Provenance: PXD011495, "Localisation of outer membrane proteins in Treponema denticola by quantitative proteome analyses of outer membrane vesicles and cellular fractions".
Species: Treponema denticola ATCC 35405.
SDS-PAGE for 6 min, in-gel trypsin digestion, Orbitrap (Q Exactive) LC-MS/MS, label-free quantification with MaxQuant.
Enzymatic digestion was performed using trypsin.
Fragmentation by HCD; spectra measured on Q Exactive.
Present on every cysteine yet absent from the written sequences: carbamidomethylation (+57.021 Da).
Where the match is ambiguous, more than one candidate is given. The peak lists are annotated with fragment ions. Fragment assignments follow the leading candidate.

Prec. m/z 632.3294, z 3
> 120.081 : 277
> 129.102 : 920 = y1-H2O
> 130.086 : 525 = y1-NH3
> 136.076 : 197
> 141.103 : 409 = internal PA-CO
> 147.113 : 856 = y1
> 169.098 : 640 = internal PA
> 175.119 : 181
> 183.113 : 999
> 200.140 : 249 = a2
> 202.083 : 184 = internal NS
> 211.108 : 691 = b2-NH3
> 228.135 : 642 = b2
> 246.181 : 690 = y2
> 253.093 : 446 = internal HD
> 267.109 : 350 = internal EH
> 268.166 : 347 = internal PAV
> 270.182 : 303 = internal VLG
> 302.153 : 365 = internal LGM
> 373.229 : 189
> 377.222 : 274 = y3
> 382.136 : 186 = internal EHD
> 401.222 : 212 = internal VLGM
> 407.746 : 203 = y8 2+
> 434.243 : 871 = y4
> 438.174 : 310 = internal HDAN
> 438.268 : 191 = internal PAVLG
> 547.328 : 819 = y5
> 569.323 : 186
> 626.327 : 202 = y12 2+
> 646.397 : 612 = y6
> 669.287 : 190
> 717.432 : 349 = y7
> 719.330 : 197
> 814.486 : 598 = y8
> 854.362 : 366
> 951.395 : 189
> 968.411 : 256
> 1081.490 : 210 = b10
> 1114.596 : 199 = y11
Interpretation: LNSTVEHDANPAVLGMVK
Est. probability: 99%
Matched intensity: 80% | Backbone bonds with an ion: 11 of 17 | Protein match: Large ribosomal subunit protein uL30 (rpmD, Q73PL4) | Protein's organism: Treponema denticola | Observed mass: 1893.966 Da | Order not fixed by the main ion series: L1-N2, S3-E6, D8-N10